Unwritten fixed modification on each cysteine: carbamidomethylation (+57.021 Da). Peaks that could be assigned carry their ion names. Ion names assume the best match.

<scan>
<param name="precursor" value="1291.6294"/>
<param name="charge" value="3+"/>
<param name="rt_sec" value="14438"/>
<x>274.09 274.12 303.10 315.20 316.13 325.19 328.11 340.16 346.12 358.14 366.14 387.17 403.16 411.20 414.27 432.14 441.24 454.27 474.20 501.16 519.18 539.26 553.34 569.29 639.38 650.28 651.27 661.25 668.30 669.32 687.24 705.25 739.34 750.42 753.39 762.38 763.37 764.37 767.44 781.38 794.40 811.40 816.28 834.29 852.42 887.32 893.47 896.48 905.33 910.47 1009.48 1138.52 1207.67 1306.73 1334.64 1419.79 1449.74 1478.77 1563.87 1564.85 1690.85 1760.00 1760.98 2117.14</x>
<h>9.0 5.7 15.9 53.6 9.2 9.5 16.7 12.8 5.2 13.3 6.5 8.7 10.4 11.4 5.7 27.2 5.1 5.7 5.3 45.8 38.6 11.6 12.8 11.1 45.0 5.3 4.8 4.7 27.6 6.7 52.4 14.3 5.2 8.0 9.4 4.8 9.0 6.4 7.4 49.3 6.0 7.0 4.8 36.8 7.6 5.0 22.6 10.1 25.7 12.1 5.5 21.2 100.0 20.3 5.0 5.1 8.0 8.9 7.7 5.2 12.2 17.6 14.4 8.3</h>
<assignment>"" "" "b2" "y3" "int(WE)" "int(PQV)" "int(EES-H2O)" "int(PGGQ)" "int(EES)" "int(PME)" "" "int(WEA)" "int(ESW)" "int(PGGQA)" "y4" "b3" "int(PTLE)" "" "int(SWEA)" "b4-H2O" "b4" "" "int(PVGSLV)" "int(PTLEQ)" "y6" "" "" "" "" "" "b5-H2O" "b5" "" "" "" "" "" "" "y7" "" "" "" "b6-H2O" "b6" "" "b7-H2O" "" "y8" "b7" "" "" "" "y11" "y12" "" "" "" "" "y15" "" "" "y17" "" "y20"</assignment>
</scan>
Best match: [Acetyl]-MEESWEAAPGGQAGAELPMEPVGSLVPTLEQPQVPAK
Conf.: 0.90
Modified residues: acetylation on the N-terminus
Molecular formula: C170H266N42O57S2
Share of listed intensity explained: 68%
Protein: Killer cell lectin-like receptor subfamily G member 2 (KLRG2, A4D1S0)
Protein positions: 1-37
Organism: Homo sapiens
Neutral mass: 3871.866 Da

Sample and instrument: Sample: Homo sapiens. Experimental condition: material: cell line; strain: COV318. The sample was digested using trypsin. Peptides were fragmented with HCD.